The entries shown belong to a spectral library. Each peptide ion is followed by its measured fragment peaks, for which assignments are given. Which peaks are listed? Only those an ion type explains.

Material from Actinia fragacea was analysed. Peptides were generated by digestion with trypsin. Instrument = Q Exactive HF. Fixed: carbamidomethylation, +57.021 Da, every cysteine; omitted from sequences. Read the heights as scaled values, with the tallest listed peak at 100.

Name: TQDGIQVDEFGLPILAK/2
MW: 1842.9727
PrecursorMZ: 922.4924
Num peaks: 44
101.071 6 immonium Q
129.102 4 y1-18
147.113 9 y1
171.113 6 internal-GI
183.149 9 internal-LP-28
200.139 5 y2-18
202.118 4 a2
211.143 9 internal-LP
212.102 8 b2-18
218.149 15 y2
230.113 41 b2
244.092 6 internal-QD
286.139 14 internal-DGI
299.171 5 internal-GIQ
301.113 5 internal-QDG
324.227 11 internal-LPI
327.129 5 b3-18
328.114 5 b3-17
331.233 25 y3
345.140 19 b3
384.150 8 b4-18
385.133 8 b4-17
395.264 12 internal-PILA
402.161 28 b4
414.198 9 internal-QDGI
487.249 25 a5
497.232 9 b5-18
515.245 11 b5
541.369 100 y5
625.291 7 b6-18
643.305 6 b6
654.454 6 y6
711.474 18 y7
724.358 4 b7-18
858.543 16 y8
987.586 12 y9
1102.611 45 y10
1184.661 13 y11-17
1201.679 30 y11
1311.724 4 y12-18
1312.715 17 y12-17
1329.740 32 y12
1499.850 7 y14
1614.870 12 y15
Posterior probability: 99%

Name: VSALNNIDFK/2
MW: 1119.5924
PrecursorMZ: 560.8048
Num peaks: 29
120.080 43 immonium F
129.102 47 y1-18
130.086 23 y1-17
131.081 16 internal-SA-28
147.113 41 y1
157.133 30 internal-AL-28
159.076 13 internal-SA
159.112 80 a2
169.097 53 b2-18
185.128 20 internal-AL
187.107 55 b2
201.123 30 internal-ID-28
228.133 15 internal-LN
229.093 15 internal-NN
229.118 10 internal-ID
240.133 66 b3-18
258.144 21 b3
294.180 55 y2
342.177 12 internal-LNN
343.160 10 internal-NID
409.206 28 y3
457.202 23 internal-NNID
522.292 17 y4
636.331 27 y5
733.347 15 y6-17
750.374 100 y6
863.460 55 y7
934.498 76 y8
1021.530 89 y9
Posterior probability: 99%

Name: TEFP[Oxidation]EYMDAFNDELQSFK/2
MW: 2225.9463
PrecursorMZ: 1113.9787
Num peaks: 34
120.081 9 immonium F
129.102 8 y1-18
130.086 7 y1-17
136.075 46 immonium Y
147.112 10 y1
203.102 29 a2
231.097 100 b2
233.128 6 internal-FP[Oxidation]-28
261.122 10 internal-FP[Oxidation]
294.181 16 y2
359.117 5 internal-NDE
381.211 29 y3
390.165 73 internal-EFP[Oxidation]
473.201 5 b4-18
491.213 7 b4
491.256 7 y4-18
492.244 6 y4-17
509.271 18 y4
553.226 5 internal-FP[Oxidation]EY
602.243 7 b5-18
622.354 20 y5
751.394 15 y6
866.419 15 y7
980.466 33 y8
989.927 4 y16-18^2+
998.932 8 y16^2+
1127.534 42 y9
1198.574 47 y10
1296.570 5 y11-17
1313.598 57 y11
1444.637 48 y12
1607.699 25 y13
1736.743 8 y14
1737.742 10 y14 M+1
Posterior probability: 99%

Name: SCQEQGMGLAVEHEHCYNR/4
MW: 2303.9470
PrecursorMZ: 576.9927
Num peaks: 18
101.071 35 immonium Q
104.053 40 immonium M
110.071 27 immonium H
136.075 100 immonium Y
175.118 20 y1
248.068 15 b2
446.166 28 internal-EQGM
508.210 14 y7^2+
563.725 18 y8-18^2+
572.729 24 y8^2+
612.253 16 y4
622.265 15 y9^2+
657.782 51 y10^2+
690.249 17 b6
714.325 17 y11^2+
742.834 39 y12^2+
749.306 18 y5
878.354 18 y6
Posterior probability: 99%

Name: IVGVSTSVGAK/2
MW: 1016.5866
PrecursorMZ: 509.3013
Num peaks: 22
129.102 9 y1-18
130.086 2 y1-17
147.113 4 y1
157.097 4 internal-VG
185.164 89 a2
187.107 1 internal-VS
213.159 27 b2
218.149 2 y2
226.118 1 internal-GVS-18
244.129 2 internal-GVS
256.165 2 internal-VGV
270.180 14 b3
275.170 15 y3
374.238 8 y4
461.270 7 y5
562.317 6 y6
631.339 2 y7-18
649.349 33 y7
748.418 6 y8
787.425 3 y9-18
805.438 100 y9
904.507 16 y10
Posterior probability: 99%